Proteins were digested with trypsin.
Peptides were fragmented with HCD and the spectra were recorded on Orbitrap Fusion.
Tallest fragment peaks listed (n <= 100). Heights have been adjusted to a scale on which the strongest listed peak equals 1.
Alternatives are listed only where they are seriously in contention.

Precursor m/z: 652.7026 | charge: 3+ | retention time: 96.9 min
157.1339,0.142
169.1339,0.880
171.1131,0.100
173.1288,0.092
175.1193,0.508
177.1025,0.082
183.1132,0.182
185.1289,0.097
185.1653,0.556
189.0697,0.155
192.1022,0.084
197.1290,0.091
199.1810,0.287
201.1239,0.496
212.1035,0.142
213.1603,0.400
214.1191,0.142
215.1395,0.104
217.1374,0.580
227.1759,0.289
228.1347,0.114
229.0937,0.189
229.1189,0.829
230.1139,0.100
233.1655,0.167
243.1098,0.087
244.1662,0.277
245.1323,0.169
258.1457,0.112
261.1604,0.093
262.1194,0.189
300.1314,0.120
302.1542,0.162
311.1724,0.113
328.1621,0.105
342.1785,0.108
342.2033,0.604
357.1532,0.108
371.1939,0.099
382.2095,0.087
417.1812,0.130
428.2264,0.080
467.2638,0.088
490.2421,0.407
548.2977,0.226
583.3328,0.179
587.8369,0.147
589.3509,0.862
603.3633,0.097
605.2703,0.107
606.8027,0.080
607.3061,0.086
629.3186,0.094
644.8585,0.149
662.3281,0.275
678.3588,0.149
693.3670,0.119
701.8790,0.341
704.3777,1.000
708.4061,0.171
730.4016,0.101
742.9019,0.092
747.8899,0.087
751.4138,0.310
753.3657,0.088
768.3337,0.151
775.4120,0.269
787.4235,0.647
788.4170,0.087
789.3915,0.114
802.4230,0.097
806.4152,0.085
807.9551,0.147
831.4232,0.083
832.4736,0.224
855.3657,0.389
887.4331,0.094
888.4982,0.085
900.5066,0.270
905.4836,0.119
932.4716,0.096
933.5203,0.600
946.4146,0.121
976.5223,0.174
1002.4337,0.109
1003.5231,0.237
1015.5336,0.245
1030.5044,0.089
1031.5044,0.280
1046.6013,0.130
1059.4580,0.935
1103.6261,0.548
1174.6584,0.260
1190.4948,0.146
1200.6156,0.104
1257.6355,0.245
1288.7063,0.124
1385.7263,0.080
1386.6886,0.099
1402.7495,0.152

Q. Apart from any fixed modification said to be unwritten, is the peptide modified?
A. No, none to report.

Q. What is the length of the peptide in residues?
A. It contains 18 residues.

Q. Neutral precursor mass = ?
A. By the relation M = (m/z − 1.00728) × 3, M is 1955.086 Da.

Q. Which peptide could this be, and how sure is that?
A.
1. IDILVNNAGITKDGLLMR | 99%

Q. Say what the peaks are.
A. 175.1193 y1; 589.3509 y5; 704.3777 y6; 832.4736 y7; 933.5203 y8; 467.2638 y8++; 1046.6013 y9; 1103.6261 y10; 1174.6584 y11; 587.8369 y11++; 1288.7063 y12; 644.8585 y12++; 1402.7495 y13; 701.8790 y13++; 751.4138 y14++; 807.9551 y15++; 229.1189 b2; 342.2033 b3; 1385.7263 y13-NH3; 693.3670 y13-NH3++; 742.9019 y14-NH3++; 201.1239 a2; 243.1098 internal NAG; 300.1314 internal NNA; 328.1621 internal VNN; 357.1532 internal NNAG
Likely also present: LMGFSYDWER, 2+, precursor 652.29. Ions: 245.1323 b2; 302.1542 b3; 490.2421 y3; 605.2703 y4; 768.3337 y5; 855.3657 y6; 1002.4337 y7; 1059.4580 y8; 1190.4948 y9